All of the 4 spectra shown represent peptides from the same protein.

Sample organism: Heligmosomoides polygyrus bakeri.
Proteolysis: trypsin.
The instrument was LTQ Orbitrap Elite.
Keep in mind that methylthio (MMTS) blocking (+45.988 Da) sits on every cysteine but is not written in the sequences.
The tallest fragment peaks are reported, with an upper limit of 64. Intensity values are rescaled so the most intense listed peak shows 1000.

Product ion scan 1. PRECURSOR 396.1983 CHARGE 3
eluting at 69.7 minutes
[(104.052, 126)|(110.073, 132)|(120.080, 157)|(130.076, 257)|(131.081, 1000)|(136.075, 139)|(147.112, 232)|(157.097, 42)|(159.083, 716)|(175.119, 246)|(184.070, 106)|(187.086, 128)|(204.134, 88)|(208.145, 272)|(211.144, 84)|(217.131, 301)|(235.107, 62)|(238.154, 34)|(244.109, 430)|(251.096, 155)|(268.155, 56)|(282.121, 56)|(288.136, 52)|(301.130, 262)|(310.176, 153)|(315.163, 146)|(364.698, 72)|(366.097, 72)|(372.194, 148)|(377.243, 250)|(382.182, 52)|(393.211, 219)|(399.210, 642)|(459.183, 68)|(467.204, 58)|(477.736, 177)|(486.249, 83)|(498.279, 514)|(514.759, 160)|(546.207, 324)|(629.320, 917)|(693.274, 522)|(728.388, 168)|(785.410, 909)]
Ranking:
  SAGWGVMVSHR | very strong, 99%
Peak identities: y1 (175.12) | y3 (399.21) | y4 (498.28) | y5 (629.32) | y5^2+ (315.16) | y6 (728.39) | y6^2+ (364.70) | y7 (785.41) | y7^2+ (393.21) | y8^2+ (486.25) | y9^2+ (514.76) | y3-NH3 (382.18) | y8-NH3^2+ (477.74) | a2 (131.08) | int(GV) (157.10) | int(GW) (244.11) | int(GVM) (288.14) | int(GWG) (301.13) | imm. M (104.05) | imm. H (110.07)

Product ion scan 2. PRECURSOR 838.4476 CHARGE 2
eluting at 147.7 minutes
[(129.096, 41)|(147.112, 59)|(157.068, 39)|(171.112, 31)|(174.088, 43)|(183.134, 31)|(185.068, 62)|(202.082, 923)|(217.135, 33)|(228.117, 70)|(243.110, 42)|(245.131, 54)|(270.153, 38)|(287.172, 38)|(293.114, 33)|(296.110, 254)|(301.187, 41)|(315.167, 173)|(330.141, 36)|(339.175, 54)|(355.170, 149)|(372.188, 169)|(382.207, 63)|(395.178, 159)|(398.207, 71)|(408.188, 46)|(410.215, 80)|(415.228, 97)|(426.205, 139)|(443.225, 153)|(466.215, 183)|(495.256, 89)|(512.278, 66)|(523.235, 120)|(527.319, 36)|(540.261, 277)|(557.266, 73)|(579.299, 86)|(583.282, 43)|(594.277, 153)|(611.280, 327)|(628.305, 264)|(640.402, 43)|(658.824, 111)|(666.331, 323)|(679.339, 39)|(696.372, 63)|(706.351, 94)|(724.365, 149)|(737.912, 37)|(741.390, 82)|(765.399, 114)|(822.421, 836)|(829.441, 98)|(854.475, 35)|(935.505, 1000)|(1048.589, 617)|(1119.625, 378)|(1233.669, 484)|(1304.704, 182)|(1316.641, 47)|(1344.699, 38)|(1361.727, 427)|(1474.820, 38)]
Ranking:
  SNLGANAILGVSLAVCK | very strong, 99%
Peak identities: y1 (147.11) | y2 (296.11) | y3 (395.18) | y4 (466.22) | y5 (579.30) | y6 (666.33) | y7 (765.40) | y8 (822.42) | y9 (935.51) | y10 (1048.59) | y11 (1119.63) | y12 (1233.67) | y13 (1304.70) | y14 (1361.73) | y15 (1474.82) | y15^2+ (737.91) | b2 (202.08) | b3 (315.17) | b4 (372.19) | b5 (443.23) | b6 (557.27) | b7 (628.31) | b8 (741.39) | b9 (854.48) | y14-NH3 (1344.70) | b7-NH3 (611.28) | b8-NH3 (724.37) | a2 (174.09) | a3 (287.17) | a5 (415.23) | precursor-H2O^2+ (829.44) | int(LG) (171.11) | int(GAN) (243.11)

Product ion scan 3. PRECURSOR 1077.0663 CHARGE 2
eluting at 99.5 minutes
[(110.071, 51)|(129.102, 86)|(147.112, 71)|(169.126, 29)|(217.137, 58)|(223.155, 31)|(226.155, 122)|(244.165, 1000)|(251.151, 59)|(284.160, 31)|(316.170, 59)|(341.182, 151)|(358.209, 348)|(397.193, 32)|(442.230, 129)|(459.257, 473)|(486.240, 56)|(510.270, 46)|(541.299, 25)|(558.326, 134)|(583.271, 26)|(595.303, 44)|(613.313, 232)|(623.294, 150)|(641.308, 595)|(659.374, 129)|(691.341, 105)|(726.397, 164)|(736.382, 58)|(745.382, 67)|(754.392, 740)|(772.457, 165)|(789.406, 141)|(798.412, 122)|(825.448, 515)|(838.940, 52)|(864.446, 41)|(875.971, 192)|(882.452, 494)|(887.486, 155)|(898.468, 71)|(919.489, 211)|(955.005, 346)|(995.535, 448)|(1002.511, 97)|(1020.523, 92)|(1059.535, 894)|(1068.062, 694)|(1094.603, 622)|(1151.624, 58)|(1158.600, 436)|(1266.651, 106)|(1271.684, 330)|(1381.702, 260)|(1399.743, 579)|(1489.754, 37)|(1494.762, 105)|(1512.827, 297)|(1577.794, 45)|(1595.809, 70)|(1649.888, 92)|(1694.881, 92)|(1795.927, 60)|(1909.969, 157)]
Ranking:
  LMASTHIQLVGDDLTVTNPK | very strong, 99%
Peak identities: y1 (147.11) | y2 (244.17) | y3 (358.21) | y4 (459.26) | y5 (558.33) | y6 (659.37) | y7 (772.46) | y8 (887.49) | y9 (1002.51) | y10 (1059.54) | y11 (1158.60) | y12 (1271.68) | y13 (1399.74) | y14 (1512.83) | y15 (1649.89) | y15^2+ (825.45) | y16^2+ (875.97) | y17^2+ (919.49) | y18^2+ (955.01) | y19^2+ (1020.52) | b3 (316.17) | b6 (641.31) | b7 (754.39) | b8 (882.45) | b9 (995.54) | b10 (1094.60) | b11 (1151.62) | b12 (1266.65) | b13^2+ (691.34) | b14 (1494.76) | b15 (1595.81) | b15^2+ (798.41) | b16 (1694.88) | b17 (1795.93) | b17^2+ (898.47) | b18 (1909.97) | y1-H2O (129.10) | y2-H2O (226.16) | y3-NH3 (341.18) | y4-NH3 (442.23) | y5-NH3 (541.30) | b5-H2O (486.24) | b6-H2O (623.29) | b7-H2O (736.38) | b8-H2O (864.45) | b15-H2O (1577.79) | b15-H2O^2+ (789.41) | b16-H2O^2+ (838.94) | a2 (217.14) | a6 (613.31) | a7 (726.40) | precursor-H2O^2+ (1068.06) | int(HI-CO) (223.16) | int(HI) (251.15) | imm. H (110.07)

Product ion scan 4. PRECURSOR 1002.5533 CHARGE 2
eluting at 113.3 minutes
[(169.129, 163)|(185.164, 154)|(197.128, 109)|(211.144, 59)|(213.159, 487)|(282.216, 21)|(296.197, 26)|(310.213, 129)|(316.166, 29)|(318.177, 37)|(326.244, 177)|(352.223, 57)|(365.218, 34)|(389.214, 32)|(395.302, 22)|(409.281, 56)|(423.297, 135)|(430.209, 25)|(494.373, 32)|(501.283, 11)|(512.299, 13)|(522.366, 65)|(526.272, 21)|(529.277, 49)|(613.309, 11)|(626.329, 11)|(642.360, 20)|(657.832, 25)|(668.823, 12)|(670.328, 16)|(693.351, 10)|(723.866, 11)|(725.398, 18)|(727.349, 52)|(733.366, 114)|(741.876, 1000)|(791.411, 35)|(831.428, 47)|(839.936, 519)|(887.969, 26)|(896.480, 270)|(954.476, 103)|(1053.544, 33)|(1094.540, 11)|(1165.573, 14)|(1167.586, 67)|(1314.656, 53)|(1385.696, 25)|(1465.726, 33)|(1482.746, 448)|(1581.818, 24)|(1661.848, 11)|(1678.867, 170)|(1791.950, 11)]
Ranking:
  VILPVPAFNVINGGSHAGNK | very strong, 99%
Peak identities: y3 (318.18) | y4 (389.21) | y5 (526.27) | y6 (613.31) | y7 (670.33) | y8 (727.35) | y10 (954.48) | y11 (1053.54) | y12 (1167.59) | y13 (1314.66) | y13^2+ (657.83) | y14 (1385.70) | y14^2+ (693.35) | y15 (1482.75) | y15^2+ (741.88) | y16 (1581.82) | y16^2+ (791.41) | y17 (1678.87) | y17^2+ (839.94) | y18 (1791.95) | y18^2+ (896.48) | b2 (213.16) | b3 (326.24) | b4 (423.30) | b5 (522.37) | y15-NH3 (1465.73) | y15-NH3^2+ (733.37) | y17-NH3 (1661.85) | y17-NH3^2+ (831.43) | y18-NH3^2+ (887.97) | a2 (185.16) | a4 (395.30) | a5 (494.37) | int(PV) (197.13) | int(LP) (211.14) | int(LPV) (310.21) | int(PAF) (316.17) | int(PVPA) (365.22) | int(PAFN) (430.21) | int(PAFNV) (529.28) | int(PVPAFN) (626.33) | int(PAFNVI) (642.36)

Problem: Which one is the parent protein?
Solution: Enolase (HPBE_LOCUS19274, A0A183GB30).

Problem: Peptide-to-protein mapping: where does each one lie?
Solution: SNLGANAILGVSLAVCK (104-120), VILPVPAFNVINGGSHAGNK (143-162), LMASTHIQLVGDDLTVTNPK (277-296), SAGWGVMVSHR (332-342).

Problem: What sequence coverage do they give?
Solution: Coverage 17% (68/402 residues).